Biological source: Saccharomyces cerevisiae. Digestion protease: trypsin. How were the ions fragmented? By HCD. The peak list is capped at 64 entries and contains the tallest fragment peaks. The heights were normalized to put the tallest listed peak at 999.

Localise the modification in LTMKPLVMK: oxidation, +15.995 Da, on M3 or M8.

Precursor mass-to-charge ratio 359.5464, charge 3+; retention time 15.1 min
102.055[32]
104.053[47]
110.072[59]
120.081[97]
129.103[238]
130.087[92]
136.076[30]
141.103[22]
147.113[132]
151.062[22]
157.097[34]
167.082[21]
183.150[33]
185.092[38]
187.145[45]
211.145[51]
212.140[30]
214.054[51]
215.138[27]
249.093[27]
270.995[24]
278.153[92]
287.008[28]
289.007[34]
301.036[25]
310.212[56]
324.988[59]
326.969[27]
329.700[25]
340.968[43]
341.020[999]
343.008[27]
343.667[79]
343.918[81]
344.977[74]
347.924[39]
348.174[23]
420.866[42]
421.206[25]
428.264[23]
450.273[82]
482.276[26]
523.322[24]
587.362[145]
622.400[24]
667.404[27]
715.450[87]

y2 at 278.153, y5 at 587.362 and y6 at 715.450 will fit M3 but will not fit M8. The site of modification is M3; the peptide is LTM[+15.9949]KPLVMK.

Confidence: 99%
Identified fragments: 147.11 y1 | 278.15 y2 | 587.36 y5 | 715.45 y6 | 482.28 y8++ | 215.14 b2 | 129.10 y1-H2O | 130.09 y1-NH3 | 450.27 y8-CH4SO++ | 523.32 b5-CH4SO | 187.15 a2 | 310.21 internal PLV | 104.05 M immonium